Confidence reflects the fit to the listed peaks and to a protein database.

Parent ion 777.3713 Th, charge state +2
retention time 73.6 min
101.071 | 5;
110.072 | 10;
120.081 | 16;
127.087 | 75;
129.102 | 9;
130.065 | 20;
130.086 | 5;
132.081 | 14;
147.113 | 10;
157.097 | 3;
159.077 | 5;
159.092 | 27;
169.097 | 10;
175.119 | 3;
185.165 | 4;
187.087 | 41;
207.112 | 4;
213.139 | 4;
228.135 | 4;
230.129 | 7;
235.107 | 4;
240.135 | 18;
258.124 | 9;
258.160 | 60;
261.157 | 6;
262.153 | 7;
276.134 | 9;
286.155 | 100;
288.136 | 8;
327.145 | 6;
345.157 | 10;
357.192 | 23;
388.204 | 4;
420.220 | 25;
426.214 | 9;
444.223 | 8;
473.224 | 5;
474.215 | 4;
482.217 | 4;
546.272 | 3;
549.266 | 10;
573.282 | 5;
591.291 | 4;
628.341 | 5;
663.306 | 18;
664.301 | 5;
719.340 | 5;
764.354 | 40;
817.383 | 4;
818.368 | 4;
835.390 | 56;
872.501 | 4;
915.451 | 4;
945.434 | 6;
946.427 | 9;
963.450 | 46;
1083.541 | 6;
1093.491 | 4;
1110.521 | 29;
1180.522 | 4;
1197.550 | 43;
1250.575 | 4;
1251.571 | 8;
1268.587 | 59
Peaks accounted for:
262.153,y2 +RS
420.220,y4 +GT
549.266,y5 +E
663.306,y6 +N
764.354,y7 +T
835.390,y8 +A
963.450,y9 +Q
1110.521,y10 +F
1197.550,y11 +S
1268.587,y12 +A
286.155,b2 +VW
357.192,b3 +A
444.223,b4 +S
591.291,b5 +F
817.383,y8-H2O
818.368,y8-NH3
945.434,y9-H2O
946.427,y9-NH3
473.224,y9-H2O 2+
1093.491,y10-NH3
1180.522,y11-NH3
1250.575,y12-H2O
1251.571,y12-NH3
426.214,b4-H2O
573.282,b5-H2O
258.160,a2
159.077,int(AS)
207.112,int(SF-CO)
230.129,int(WA-CO)
235.107,int(SF)
258.124,int(WA)
276.134,int(FQ)
327.145,int(WAS-H2O)
345.157,int(WAS)
101.071,immonium Q
120.081,immonium F
159.092,immonium W
ID: VWASFQATNEGTRS [almost certain, 99%]
Mods: none
Elemental formula: C67H100N20O23
Calculated monoisotopic mass: 1552.7270 Da
Mass error: +0.7 ppm
Share of listed intensity explained: 71%
Bonds covered: 10 of 13
From protein: Carbonic anhydrase 5A, mitochondrial (CA5A, P35218)
Taxon: Homo sapiens
Residues whose order the peaks leave open: V1-W2, G11-T12, R13-S14

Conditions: Organism: Homo sapiens. Ion dissociation was performed by HCD.